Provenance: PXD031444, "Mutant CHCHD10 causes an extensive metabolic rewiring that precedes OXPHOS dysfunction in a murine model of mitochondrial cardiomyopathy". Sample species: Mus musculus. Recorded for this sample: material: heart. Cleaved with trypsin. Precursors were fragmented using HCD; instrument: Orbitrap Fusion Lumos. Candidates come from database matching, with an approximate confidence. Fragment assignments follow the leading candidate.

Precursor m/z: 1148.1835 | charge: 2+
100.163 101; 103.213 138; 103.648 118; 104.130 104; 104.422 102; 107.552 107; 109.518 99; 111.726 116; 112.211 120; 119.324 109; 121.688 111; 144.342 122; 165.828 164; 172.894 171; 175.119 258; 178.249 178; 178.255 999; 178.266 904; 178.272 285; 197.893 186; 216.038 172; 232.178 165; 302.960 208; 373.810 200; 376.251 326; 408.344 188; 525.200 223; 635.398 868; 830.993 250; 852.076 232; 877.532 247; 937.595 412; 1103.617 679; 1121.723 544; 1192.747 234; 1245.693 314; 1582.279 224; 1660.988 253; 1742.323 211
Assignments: 635.398 [y5+]; 1103.617 [y9+]; 1121.723 [b5+]; 937.595 [b3+]; 376.251 [b1+]; 1245.693 [y11+]; 175.119 [y1+]; 1660.988 [b10+]; 830.993 [b10++]; 877.532 [y7+]; 1192.747 [b6+]
Likeliest peptide: (tmtpro)-AK(tmtpro)EIAAPELEPLHLR, probability 90%
Error: -3.6 ppm
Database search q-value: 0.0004
Stretches of unproven order: K2-E3, P7-E8, L9-E10, P11-L14